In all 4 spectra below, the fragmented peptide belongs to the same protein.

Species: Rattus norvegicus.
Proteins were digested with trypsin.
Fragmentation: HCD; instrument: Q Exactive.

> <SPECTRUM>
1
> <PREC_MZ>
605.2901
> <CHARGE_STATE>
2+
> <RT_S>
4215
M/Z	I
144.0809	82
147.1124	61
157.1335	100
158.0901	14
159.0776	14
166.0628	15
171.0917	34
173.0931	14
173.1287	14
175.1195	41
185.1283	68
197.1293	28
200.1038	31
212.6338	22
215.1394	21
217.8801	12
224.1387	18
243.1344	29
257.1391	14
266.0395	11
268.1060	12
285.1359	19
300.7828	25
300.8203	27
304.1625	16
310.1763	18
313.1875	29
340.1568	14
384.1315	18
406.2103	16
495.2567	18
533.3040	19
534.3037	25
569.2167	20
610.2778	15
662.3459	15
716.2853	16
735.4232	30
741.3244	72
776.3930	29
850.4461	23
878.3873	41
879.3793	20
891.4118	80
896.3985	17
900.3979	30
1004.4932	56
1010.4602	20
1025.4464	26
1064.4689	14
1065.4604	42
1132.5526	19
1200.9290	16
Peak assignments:
147.11: y1 +K
310.18: y2 +Y
495.26: y4 +NA
610.28: y5 +D
741.32: y6 +M
878.39: y7 +H
1025.45: y8 +F
185.13: b2 +AL
900.40: b8
157.13: a2
384.13: int(HMD)
ID: ALFHMDNAYK
Probability correct: 0.99
Likely interfering peptide: IAQLEEQLDNETKER [z=3] - y1 175.12, y2 304.16, b3 313.19, y4 533.30, y5 662.35, y6 776.39, y7 891.41, y8 1004.49, y9 1132.55

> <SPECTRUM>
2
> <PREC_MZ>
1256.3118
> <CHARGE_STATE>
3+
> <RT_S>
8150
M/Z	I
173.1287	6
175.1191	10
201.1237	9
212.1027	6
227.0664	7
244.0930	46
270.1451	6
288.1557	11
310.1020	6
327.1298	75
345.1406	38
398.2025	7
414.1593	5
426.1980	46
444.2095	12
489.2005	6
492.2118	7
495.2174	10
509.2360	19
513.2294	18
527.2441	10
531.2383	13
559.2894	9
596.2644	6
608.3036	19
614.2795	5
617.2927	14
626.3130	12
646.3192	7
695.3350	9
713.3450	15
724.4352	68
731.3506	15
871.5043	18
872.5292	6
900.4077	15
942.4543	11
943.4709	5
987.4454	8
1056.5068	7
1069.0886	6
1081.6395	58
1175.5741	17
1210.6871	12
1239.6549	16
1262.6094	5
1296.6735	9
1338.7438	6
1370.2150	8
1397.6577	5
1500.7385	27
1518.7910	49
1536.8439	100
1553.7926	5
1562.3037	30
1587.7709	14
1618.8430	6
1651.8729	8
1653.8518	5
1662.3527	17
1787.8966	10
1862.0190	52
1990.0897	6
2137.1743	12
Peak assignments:
175.12: y1 +R
724.44: y6
871.50: y7 +F
1081.64: y9 +PI
1210.69: y10 +E
1338.74: y11 +Q
1536.84: y13 +PT
1651.87: y14 +D
1862.02: y16 +PL
1990.09: y17 +K
2137.17: y18 +F
1069.09: y18(2+)
1239.65: y21(2+) +PED
1296.67: y22(2+) +N
1370.22: y23(2+) +F
1518.79: y26(2+) +PSL
1562.30: y27(2+) +S
1618.84: y28(2+) +L
1662.35: y29(2+) +S
244.09: b2 +DQ
345.14: b3 +T
444.21: b4 +V
531.24: b5 +S
731.35: b7 +LS
1553.79: y27-17(2+)
1653.85: y29-17(2+)
227.07: b2-17
327.13: b3-18
426.20: b4-18
513.23: b5-18
626.31: b6-18
713.35: b7-18
1787.90: b32-18(2+)
173.13: int(TV-28)
201.12: int(TV)
212.10: int(NP)
270.15: int(TVS-18)
288.16: int(TVS)
489.20: int(PEDF)
559.29: int(PSLFN)
617.29: int(PEDFK)
ID: DQTVSLSPSLFNPEDFKPLDPTQEPIFPPELLR
Probability correct: 0.99

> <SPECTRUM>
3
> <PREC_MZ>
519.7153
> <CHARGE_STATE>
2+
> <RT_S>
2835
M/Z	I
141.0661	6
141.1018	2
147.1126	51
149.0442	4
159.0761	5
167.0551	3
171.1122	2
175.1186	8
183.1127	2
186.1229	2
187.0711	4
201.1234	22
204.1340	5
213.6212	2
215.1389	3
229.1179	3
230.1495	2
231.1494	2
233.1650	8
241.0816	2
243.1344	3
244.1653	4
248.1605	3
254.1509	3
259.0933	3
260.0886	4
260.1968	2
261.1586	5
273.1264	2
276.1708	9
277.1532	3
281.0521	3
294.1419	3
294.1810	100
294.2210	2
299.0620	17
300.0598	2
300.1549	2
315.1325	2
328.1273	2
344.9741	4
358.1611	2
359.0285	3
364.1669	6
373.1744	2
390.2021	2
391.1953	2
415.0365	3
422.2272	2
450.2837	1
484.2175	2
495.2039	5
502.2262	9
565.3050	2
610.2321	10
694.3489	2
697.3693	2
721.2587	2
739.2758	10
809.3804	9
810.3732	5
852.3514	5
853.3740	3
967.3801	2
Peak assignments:
147.11: y1 +K
204.13: y2 +G
364.17: y3 +C[+57.0215]
495.20: y4 +M
610.23: y5 +D
739.28: y6 +E
852.35: y7 +L
967.38: y8 +D
187.07: b2 +AD
300.15: b3 +L
186.12: y2-18
721.26: y6-18
159.08: a2
358.16: int(DLE)
ID: ADLEDMC[+57.0215]GK
Probability correct: 0.99

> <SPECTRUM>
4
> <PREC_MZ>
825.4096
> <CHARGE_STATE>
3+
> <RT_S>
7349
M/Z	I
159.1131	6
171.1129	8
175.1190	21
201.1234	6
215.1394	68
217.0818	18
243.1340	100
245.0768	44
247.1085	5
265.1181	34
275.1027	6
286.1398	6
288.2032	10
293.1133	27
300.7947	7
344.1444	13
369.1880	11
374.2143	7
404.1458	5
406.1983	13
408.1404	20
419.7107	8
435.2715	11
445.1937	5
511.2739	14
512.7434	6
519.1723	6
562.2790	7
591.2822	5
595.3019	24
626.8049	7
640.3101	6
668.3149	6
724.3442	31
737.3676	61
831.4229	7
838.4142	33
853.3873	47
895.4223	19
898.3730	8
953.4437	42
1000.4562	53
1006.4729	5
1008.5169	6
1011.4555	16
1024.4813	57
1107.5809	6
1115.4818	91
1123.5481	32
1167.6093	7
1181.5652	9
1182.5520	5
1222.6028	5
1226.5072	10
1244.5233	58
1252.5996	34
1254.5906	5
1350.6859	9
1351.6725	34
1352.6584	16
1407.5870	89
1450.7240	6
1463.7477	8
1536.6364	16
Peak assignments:
175.12: y1 +R
374.21: y3 +AQ
511.27: y4 +H
640.31: y5 +E
737.37: y6 +P
369.19: y6(2+)
838.41: y7 +T
419.71: y7(2+)
953.44: y8 +D
1024.48: y9 +A
512.74: y9(2+)
1123.55: y10 +V
562.28: y10(2+)
1222.60: y11 +V
1350.69: y13 +GA
1463.75: y14 +I
245.08: b2 +DE
344.14: b3 +V
445.19: b4 +T
898.37: b8
1011.46: b9 +I
1181.57: b11 +IG
591.28: b11(2+)
1252.60: b12 +A
626.80: b12(2+)
1351.67: b13 +V
1450.72: b14 +V
1006.47: y9-18
217.08: a2
286.14: int(VAD)
ID: DEVTC[+57.0215]VGHIIGAVVADTPEHAQR
Probability correct: 0.99
Likely interfering peptide: IEYEDFEEC[+57.0215]FLR [z=2] - b2 243.13, y2 288.20, b3 406.20, y3 435.27, y4 595.30, y5 724.34, y6 853.39, y7 1000.46, y8 1115.48, y9 1244.52, y10 1407.59, y11 1536.64

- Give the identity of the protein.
  Xanthine dehydrogenase/oxidase (Xdh, P22985).

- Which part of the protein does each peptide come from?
  DQTVSLSPSLFNPEDFKPLDPTQEPIFPPELLR (185-217), ADLEDMCGK (529-537), DEVTCVGHIIGAVVADTPEHAQR (658-680), ALFHMDNAYK (881-890).

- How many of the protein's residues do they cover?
  6% coverage, from 75 of 1331 residues.